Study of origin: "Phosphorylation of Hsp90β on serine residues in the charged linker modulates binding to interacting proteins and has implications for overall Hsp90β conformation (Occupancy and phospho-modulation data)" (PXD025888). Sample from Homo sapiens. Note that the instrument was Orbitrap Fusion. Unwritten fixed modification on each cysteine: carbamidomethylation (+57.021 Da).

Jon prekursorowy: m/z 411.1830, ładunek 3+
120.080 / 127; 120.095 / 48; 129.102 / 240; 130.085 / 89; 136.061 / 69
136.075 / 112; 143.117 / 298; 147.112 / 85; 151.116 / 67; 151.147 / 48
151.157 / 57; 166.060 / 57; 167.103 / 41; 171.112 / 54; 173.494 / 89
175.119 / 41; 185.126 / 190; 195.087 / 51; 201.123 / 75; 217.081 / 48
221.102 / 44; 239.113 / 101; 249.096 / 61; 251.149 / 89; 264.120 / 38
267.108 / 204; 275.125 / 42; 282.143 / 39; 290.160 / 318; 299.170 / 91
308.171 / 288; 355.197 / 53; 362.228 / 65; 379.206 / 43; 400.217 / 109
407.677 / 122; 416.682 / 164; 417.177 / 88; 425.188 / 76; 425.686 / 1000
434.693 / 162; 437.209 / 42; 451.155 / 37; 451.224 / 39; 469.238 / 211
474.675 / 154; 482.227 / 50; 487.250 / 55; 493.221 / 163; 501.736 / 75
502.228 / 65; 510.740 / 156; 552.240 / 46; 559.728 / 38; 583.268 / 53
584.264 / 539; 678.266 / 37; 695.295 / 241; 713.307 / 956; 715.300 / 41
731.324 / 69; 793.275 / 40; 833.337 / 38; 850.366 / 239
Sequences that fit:
1) LGIHEDS[Phospho]TNR[Label:13C(6)15N(4)] (98%)
Modifications: phosphorylation on S7 and a heavy SILAC label on R10
Chemical formula: C40[13C]6H77N12[15N]4O21P
Calculated monoisotopic mass: 1230.5269 Da
Mass error: +0.2 ppm
Species: Homo sapiens
Observed mass: 1230.527 Da
Order not shown by the fragments: H4-S7
Peaks accounted for: y1 at 185.126, y2 at 299.170, y3 at 400.217, y7(2+) at 474.675, y9(2+) at 559.728, b2 at 171.112, y2-NH3 at 282.143, y4-H3PO4 at 469.238, y5-H3PO4 at 584.264, y6-H3PO4 at 713.307, y6-H2O at 793.275, y7-H3PO4 at 850.366, y7-H3PO4(2+) at 425.686, y8-H3PO4(2+) at 482.227, y9-H3PO4(2+) at 510.740, a2 at 143.117, internal HE-CO at 239.113, internal HE-H2O at 249.096, internal IH at 251.149, internal HE at 267.108, internal GIH at 308.171, internal GIHE at 437.209